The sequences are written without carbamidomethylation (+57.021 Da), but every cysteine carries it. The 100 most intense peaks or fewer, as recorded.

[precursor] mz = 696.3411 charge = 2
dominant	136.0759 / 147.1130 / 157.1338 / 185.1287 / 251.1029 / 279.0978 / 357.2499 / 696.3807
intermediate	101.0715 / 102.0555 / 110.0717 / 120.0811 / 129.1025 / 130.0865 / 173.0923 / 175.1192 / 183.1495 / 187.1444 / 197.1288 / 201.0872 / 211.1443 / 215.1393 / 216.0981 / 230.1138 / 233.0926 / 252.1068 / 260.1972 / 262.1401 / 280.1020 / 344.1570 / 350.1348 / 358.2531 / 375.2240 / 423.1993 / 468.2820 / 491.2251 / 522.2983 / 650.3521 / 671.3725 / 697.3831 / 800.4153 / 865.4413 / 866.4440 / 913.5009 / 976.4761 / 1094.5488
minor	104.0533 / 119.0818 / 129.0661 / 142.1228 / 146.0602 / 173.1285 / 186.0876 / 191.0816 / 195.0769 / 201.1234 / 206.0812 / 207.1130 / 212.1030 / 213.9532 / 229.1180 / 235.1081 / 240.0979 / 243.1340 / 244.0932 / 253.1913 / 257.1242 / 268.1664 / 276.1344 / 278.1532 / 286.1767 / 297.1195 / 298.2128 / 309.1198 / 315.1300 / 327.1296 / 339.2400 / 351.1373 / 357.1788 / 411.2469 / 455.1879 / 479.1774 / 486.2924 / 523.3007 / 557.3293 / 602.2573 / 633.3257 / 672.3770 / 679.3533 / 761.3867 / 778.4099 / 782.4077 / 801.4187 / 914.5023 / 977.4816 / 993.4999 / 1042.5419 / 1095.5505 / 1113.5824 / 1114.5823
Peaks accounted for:
147.1130,y(1)
260.1972,y(2)
357.2499,y(3)
486.2924,y(4)
557.3293,y(5)
671.3725,y(6)
800.4153,y(7)
913.5009,y(8)
1042.5419,y(9)
1113.5824,y(10)
279.0978,b(2)
350.1348,b(3)
479.1774,b(4)
129.1025,y(1)-H2O
130.0865,y(1)-NH3
339.2400,y(3)-H2O
468.2820,y(4)-H2O
782.4077,y(7)-H2O
251.1029,a(2)
173.0923,internal AE-CO
183.1495,internal PL-CO
186.0876,internal NA
201.0872,internal AE
207.1130,internal YA-CO
211.1443,internal PL
215.1393,internal EI-CO
216.0981,internal EN-CO
235.1081,internal YA
243.1340,internal EI
244.0932,internal EN
297.1195,internal ENA-H2O
315.1300,internal ENA
357.1788,internal IEN
102.0555,immonium E
136.0759,immonium Y
252.1068,a(2) M+1
280.1020,b(2) M+1
351.1373,b(3) M+1
358.2531,y(3) M+1
672.3770,y(6) M+1
801.4187,y(7) M+1
914.5023,y(8) M+1
1114.5823,y(10) M+1
Putative IDs:
1) DYAEIENAEPLK (very strong)
Modified residues: none
Matched intensity: 55%
Cleavages seen: 10 of 11
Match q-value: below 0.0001
Residues the ladder does not order: D1-Y2
Probable co-eluting peptide: LALTQSQQFIDK, 2+, precursor 696.38. Ions: b(2) 185.1287, y(2) 262.1401, b(3) 298.2128, y(3) 375.2240, y(5) 650.3521, y(6) 778.4099, y(7) 865.4413, y(8) 993.4999, y(9) 1094.5488

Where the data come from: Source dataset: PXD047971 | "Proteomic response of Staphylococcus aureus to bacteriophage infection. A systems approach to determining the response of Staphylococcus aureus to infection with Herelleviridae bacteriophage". Sample source (organism): Staphylococcus aureus. The sample: strain: SA191REV (sequence type 239); material: cells; medium: LB. The digest was prepared with trypsin. Acquisition instrument: Q Exactive HF.